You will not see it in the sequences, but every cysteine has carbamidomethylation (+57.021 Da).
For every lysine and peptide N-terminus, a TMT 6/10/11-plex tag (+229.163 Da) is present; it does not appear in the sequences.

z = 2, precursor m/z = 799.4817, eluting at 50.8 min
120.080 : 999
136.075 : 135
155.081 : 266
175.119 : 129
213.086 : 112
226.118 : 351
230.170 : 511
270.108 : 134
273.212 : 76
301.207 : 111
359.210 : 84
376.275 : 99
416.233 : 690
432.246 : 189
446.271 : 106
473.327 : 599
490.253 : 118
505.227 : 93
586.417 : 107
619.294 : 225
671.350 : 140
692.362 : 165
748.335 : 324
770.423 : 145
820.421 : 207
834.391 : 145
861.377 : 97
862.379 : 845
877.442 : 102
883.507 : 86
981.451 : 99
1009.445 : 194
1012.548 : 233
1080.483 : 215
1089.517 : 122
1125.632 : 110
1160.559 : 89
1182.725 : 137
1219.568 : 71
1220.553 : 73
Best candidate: ADPTGVLELPK
Confidence: 0.99
Modifications: only the fixed ones; Chemical formula: C67[13C]8H126N14[15N]2O21; Error: -0.3 ppm; Explained intensity: 34%; Organism: Homo sapiens
Ions assigned:
mz,ion
230.17,intact tag
273.21,a1
301.21,b1
376.28,y1
416.23,b2
473.33,y2
671.35,b5
770.42,b6
883.51,b7
1012.55,b8
1125.63,b9
1182.73,y9

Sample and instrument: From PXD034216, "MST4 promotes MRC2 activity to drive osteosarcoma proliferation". The sample analysed here came from Homo sapiens. Experimental condition: strain: SaOS-2; material: osteosarcoma cells; tmt mix: MST4 overexpression and empty vector control, three replicates each. Proteolysis: trypsin. Peptides were fragmented with HCD and the spectra were recorded on Orbitrap Fusion.